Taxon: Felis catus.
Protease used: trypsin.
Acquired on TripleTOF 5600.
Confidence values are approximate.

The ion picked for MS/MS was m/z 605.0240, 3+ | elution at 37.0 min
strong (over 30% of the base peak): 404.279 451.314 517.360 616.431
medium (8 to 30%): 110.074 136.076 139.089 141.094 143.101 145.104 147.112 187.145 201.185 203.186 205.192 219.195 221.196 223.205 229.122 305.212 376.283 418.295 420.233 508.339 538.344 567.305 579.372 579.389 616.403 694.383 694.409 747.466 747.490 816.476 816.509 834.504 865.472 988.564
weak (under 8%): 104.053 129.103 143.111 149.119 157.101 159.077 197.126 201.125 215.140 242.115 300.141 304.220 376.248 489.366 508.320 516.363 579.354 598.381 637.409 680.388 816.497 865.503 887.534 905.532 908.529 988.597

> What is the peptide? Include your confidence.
{"(+304.21)-VIVMSATLDAGK(+304.21)": "almost certain"}

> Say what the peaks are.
[(517.36, "b2"), (404.28, "b1"), (616.43, "b3"), (451.31, "y1"), (508.34, "y2"), (305.21, "whole tag"), (694.41, "y4"), (579.37, "y3"), (747.47, "b4"), (376.28, "a1"), (988.56, "b7-H2O"), (834.50, "b5"), (816.50, "b5-H2O"), (489.37, "a2"), (104.05, "M immonium"), (887.53, "b6-H2O"), (905.53, "b6"), (159.08, "internal SA"), (215.14, "internal TL"), (197.13, "internal TL-H2O"), (908.53, "y6")]

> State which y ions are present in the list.
y1, y2, y3, y4 and y6.

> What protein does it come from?
RNA helicase (DHX15, A0ABI7YXM1), residues 380 to 391.